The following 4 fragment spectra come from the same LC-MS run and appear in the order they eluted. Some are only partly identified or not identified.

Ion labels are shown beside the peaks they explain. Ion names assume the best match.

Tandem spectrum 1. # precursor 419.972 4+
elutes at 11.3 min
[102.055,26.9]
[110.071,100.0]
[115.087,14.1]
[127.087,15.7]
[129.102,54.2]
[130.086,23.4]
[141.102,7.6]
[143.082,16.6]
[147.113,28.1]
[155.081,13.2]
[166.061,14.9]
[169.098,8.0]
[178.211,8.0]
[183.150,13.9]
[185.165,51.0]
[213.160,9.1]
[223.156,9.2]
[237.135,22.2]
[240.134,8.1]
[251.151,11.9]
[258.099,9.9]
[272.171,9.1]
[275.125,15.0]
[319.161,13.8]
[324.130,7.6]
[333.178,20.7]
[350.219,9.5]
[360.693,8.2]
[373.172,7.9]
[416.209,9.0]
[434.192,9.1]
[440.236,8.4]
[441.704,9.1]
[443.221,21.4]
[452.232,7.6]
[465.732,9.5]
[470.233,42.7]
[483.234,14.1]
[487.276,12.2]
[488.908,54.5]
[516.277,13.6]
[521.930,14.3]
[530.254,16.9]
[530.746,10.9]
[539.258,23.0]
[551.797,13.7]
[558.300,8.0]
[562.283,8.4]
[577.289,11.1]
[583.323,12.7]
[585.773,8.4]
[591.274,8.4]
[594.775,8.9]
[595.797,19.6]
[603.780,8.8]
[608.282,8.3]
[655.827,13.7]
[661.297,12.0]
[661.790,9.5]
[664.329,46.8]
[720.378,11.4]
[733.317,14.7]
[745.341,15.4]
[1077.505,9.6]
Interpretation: unknown

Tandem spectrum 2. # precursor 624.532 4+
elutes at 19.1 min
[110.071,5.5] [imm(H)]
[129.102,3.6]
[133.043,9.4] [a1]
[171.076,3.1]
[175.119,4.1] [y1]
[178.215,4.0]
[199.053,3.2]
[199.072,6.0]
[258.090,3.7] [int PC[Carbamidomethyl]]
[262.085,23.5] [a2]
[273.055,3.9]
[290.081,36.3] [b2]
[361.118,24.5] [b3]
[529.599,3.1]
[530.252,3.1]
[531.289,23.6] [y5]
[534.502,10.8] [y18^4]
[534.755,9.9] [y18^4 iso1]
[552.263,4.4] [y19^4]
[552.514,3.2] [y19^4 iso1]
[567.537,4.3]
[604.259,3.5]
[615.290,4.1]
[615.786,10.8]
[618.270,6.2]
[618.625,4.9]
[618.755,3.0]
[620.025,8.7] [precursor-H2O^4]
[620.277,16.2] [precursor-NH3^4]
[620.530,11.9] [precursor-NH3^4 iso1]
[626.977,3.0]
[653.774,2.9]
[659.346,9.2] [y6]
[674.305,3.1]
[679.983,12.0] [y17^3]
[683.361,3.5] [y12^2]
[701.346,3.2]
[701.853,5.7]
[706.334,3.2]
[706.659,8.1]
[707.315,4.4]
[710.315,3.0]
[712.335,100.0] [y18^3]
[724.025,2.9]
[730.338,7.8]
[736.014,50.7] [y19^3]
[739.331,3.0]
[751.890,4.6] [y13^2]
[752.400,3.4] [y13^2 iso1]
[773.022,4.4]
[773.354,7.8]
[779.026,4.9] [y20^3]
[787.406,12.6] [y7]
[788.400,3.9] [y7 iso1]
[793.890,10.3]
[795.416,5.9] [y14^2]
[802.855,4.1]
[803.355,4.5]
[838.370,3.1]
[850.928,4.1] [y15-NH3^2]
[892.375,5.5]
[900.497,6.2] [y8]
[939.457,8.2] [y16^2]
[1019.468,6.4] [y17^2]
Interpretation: C[Carbamidomethyl]EAPC[Carbamidomethyl]C[Carbamidomethyl]QSHVQTHLQQPSTAR 0.99
Calculated mass: 2494.0900 Da

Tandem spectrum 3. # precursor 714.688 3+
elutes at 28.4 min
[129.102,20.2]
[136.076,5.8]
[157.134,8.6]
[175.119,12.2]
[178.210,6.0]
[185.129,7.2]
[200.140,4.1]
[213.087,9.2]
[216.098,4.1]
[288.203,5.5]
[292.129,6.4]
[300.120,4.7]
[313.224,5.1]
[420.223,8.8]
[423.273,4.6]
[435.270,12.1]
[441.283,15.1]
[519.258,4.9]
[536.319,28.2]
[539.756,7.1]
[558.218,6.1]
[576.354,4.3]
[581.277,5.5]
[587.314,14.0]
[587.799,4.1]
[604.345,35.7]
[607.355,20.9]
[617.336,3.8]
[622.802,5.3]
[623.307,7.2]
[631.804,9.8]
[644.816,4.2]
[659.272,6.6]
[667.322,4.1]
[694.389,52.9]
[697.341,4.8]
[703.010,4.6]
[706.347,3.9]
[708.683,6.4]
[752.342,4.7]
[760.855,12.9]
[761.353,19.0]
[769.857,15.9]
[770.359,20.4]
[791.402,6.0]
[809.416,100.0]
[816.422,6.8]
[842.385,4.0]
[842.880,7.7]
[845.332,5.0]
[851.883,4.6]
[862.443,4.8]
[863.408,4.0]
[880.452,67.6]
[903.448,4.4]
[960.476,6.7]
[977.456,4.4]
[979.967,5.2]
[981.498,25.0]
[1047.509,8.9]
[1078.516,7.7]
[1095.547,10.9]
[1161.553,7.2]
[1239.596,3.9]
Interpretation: unknown

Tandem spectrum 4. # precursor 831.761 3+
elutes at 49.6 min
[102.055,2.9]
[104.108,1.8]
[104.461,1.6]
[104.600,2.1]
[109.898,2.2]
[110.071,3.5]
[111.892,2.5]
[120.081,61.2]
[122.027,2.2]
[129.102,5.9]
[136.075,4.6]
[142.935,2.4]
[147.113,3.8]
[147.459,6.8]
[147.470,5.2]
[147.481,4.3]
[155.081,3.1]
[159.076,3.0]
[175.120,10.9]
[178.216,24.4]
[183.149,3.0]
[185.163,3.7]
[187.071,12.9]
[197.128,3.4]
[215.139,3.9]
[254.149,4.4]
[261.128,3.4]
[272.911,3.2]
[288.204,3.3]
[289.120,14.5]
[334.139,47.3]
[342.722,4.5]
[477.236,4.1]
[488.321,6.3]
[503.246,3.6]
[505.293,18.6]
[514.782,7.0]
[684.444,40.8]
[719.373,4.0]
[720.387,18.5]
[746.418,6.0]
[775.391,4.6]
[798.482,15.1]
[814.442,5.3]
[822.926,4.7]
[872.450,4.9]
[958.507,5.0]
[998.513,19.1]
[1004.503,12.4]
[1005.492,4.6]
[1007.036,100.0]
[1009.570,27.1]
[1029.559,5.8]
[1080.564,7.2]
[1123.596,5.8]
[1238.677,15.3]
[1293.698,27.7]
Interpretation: unknown

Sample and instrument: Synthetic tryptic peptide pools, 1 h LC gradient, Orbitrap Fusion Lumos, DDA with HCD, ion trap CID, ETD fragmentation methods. Sample details: run type: standard; material: synthetic tryptic peptide pool. Which fragmentation method? HCD. The sample consists of synthetic peptides.